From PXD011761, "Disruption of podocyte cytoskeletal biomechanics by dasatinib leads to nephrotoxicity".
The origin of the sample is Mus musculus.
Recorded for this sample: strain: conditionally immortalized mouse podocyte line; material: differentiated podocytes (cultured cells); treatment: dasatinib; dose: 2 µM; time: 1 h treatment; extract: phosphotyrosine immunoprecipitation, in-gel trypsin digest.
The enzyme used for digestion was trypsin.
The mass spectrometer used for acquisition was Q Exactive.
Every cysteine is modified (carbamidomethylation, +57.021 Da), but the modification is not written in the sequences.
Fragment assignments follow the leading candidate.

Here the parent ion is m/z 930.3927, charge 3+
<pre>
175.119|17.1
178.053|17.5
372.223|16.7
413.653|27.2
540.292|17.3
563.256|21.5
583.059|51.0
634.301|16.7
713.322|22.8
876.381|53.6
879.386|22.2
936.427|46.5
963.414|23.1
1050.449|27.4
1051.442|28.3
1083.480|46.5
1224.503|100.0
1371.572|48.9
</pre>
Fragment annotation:
1224.503 y12
876.381 y8
1371.572 y13
936.427 b10
1083.480 b11
1050.449 y10
963.414 y9
713.322 y7
879.386 b9
563.256 b5
175.119 y1
634.301 b6
First choice: RGSFDATGSGFSM[Oxidation]TFSSSSYSSSGYGR 90%
Monoisotopic mass: 2788.1671 Da; Precursor error: -3.9 ppm; Matched intensity: 74%; Cleavages seen: 12 of 26; Protein: Plectin (Plec, Q9QXS1); Precursor neutral mass: 2788.156 Da